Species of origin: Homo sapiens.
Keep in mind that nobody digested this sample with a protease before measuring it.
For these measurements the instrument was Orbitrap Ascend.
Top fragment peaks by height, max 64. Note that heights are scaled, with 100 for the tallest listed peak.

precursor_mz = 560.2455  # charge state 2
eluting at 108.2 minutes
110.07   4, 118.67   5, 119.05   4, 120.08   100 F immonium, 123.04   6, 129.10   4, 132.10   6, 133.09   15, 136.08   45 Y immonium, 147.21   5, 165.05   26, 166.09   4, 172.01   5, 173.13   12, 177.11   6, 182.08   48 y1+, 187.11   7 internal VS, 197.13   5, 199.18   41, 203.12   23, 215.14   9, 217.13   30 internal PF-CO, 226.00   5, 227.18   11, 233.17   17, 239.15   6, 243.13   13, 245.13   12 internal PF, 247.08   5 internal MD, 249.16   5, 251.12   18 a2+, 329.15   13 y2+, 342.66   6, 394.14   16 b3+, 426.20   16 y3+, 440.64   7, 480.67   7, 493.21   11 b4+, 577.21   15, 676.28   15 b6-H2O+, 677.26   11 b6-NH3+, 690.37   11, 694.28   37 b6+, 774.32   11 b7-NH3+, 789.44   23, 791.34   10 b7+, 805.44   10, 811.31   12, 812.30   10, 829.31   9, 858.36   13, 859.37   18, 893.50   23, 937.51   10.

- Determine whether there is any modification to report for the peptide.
  No reportable modification.

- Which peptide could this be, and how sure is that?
  FMDVSNPFY
P(correct): 0.99
Not ruled out: -

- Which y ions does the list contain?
  y1, y2 and y3.